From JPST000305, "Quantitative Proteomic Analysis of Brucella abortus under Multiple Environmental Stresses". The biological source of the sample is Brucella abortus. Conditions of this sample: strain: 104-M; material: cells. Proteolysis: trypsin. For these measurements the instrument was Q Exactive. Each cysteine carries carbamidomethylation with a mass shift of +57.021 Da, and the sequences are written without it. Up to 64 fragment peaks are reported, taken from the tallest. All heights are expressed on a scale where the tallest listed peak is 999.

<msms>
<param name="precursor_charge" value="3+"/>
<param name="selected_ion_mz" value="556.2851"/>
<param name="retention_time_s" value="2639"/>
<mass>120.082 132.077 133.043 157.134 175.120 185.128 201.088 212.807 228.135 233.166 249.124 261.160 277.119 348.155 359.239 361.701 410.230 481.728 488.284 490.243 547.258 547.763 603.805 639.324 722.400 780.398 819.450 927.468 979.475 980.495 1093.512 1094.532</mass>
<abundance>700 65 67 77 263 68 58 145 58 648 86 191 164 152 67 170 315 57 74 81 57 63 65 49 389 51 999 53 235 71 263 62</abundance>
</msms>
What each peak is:
819.450: y7
120.082: F immonium
233.166: a2
722.400: y6
410.230: y7²⁺
175.120: y1
1093.512: y9
979.475: y8
261.160: b2
361.701: y6²⁺
277.119: int. FE
348.155: int. FEA
249.124: int. FE-CO
490.243: y8²⁺
157.134: int. AL-CO
488.284: y4
185.128: int. AL
133.043: C(cam) immonium
359.239: y3
603.805: y10²⁺
547.763: y9²⁺+i
201.088: int. EA
228.135: int. LN
481.728: y8-NH3²⁺
547.258: y9²⁺
639.324: y11²⁺
Assignment: IFEALNCPPHEAIR (prob. 99%)
Monoisotopic mass: 1665.8297 Da
Intensity explained: 92%
Bond coverage: 10 of 13
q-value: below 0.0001
Protein match: Chromosome partition protein Smc (smc, Q57EM4)
Location: 902-915
Organism: Brucella abortus
Stretches of unproven order: I1-F2, P9-H10, A12-I13